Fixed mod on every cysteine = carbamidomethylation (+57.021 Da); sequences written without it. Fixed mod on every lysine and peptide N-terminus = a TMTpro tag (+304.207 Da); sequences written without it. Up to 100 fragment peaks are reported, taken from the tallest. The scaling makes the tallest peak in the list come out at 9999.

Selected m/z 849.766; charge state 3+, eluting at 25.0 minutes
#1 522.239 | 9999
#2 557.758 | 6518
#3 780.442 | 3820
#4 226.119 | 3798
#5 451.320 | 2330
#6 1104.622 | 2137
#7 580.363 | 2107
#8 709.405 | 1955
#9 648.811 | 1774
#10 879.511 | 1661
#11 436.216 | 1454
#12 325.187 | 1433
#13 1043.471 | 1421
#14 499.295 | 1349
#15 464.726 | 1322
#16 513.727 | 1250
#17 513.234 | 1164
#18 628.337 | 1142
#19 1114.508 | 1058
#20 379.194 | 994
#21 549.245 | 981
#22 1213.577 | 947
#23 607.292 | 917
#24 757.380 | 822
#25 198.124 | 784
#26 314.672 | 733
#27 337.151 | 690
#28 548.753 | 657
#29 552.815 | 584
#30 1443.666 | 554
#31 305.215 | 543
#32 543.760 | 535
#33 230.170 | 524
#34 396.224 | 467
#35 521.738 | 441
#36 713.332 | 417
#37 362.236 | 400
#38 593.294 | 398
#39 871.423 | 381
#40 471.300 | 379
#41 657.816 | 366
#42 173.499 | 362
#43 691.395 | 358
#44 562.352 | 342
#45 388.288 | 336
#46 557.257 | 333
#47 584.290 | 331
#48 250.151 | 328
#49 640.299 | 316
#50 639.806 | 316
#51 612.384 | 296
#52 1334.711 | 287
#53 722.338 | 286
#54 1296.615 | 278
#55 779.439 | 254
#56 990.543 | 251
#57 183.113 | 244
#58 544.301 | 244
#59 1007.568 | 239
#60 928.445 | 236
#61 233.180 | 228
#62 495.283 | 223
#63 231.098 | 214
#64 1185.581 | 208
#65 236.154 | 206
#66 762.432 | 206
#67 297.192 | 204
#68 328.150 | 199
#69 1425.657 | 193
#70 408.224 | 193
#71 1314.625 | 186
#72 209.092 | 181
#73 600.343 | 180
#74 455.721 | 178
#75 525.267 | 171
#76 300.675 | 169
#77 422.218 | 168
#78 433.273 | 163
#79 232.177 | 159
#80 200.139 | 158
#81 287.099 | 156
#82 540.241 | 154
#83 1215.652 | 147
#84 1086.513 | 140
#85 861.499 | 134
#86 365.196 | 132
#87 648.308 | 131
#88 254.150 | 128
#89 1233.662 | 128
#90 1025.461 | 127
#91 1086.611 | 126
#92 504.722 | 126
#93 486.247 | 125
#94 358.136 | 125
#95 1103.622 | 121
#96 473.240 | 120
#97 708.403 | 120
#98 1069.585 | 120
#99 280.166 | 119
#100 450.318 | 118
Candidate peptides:
1. GHEENGDAVTEPQVAEEK [0.99]
PTMs: only the fixed ones; Calculated monoisotopic mass: 2546.2746 Da; Matched intensity: 88%; Backbone bonds with an ion: 17 of 17; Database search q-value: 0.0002; Protein match: ATP binding cassette subfamily F member 2 (Abcf2, A0A096MIV5); Residues: 26-43; Measured neutral mass: 2546.276 Da; Order not shown by the fragments: none
Labelled peaks:
- internal-PQ-CO, 198.124
- internal-PQ, 226.119
- internal-TE, 231.098
- b2²⁺, 250.151
- internal-NGD, 287.099
- tag ion, 305.215
- b3²⁺, 314.672
- internal-PQV, 325.187
- internal-TEP, 328.150
- internal-NGDA, 358.136
- b1, 362.236
- b4²⁺, 379.194
- internal-PQVA, 396.224
- b5²⁺, 436.216
- y1, 451.320
- b6-H2O²⁺, 455.721
- b6²⁺, 464.726
- a2, 471.300
- y6-H2O²⁺, 495.283
- b2, 499.295
- b7-H2O²⁺, 513.234
- b7-NH3²⁺, 513.727
- b7²⁺, 522.239
- internal-PQVAE, 525.267
- y7-NH3²⁺, 544.301
- b8-H2O²⁺, 548.753
- b8-NH3²⁺, 549.245
- y7²⁺, 552.815
- b8²⁺, 557.758
- y2-H2O, 562.352
- y2, 580.363
- a3, 600.343
- b9²⁺, 607.292
- b3, 628.337
- b10-H2O²⁺, 648.811
- b10²⁺, 657.816
- y3-H2O, 691.395
- y3, 709.405
- b11-H2O²⁺, 713.332
- b11²⁺, 722.338
- b4, 757.380
- y4-H2O, 762.432
- y4, 780.442
- y5-H2O, 861.499
- b5, 871.423
- y5, 879.511
- b6, 928.445
- y6-NH3, 990.543
- y6, 1007.568
- b7-H2O, 1025.461
- b7, 1043.471
- a8, 1086.513
- y7-H2O, 1086.611
- y7, 1104.622
- b8, 1114.508
- a9, 1185.581
- b9, 1213.577
- y8-H2O, 1215.652
- y8, 1233.662
- b10-H2O, 1296.615
- b10, 1314.625
- y9, 1334.711
- b11-H2O, 1425.657
- b11, 1443.666

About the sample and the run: Derived from Rattus norvegicus. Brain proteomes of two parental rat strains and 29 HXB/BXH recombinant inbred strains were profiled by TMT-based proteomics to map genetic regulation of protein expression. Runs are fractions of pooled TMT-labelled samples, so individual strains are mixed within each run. Recorded for this sample: material: whole brain. Enzyme: trypsin. Recorded with HCD fragmentation (instrument: Orbitrap Fusion).